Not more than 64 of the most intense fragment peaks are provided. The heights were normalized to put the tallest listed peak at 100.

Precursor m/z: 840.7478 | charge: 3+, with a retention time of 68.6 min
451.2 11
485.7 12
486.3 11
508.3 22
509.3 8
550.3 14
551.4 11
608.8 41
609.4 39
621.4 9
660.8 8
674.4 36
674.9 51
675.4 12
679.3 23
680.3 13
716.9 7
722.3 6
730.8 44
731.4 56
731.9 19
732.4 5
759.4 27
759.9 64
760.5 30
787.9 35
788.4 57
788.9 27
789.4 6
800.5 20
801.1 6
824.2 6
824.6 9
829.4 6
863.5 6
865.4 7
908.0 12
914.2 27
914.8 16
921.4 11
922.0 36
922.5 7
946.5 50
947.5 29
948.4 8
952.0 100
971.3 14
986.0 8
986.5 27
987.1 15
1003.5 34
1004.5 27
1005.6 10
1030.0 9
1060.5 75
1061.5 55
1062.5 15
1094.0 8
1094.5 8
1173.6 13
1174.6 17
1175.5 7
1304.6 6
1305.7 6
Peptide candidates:
1. [TMTpro]-TAIHTAAMDMLGGPGIESQC[Carbamidomethyl]R (confident, 99%)
Modifications: a TMTpro tag on the N-terminus and carbamidomethylation on C20; Molecular formula: C98[13C]7H175N29[15N]2O34S3; Calculated monoisotopic mass: 2519.2255 Da; Explained intensity: 44%; Backbone bonds with an ion: 11 of 20; Observed mass: 2519.222 Da; Order taken from the database: T1-A7, M8-D9, P14-G15, C20-R21
Peaks accounted for: b7(2+) = 485.7, y4 = 550.3, b9(2+) = 608.8, b10(2+) = 674.4, y5 = 679.3, y5 13C = 680.3, b11(2+) = 730.8, b12(2+) = 759.4, b13(2+) = 788.4, a5 = 800.5, b15(2+) = 865.4, b16(2+) = 921.4, y8 = 946.5, y8 13C = 947.5, b17(2+) = 986.0, y9 = 1003.5, y9 13C = 1004.5, b18(2+) = 1030.0, y10 = 1060.5, y10 13C = 1061.5, b19(2+) = 1094.0, y11 or b20(2+) = 1173.6, y12 = 1304.6

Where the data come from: Sample origin: Homo sapiens. Sample conditions: material: cultured cells; mixed conditions: mesothelioma patient-derived cell lines 7T, 8T, 13T and healthy primary control cells. Proteolytic enzyme: trypsin. The spectra come from Orbitrap Fusion Lumos, and fragmentation was by CID. The fragment scans are low resolution (about ±0.5 m/z).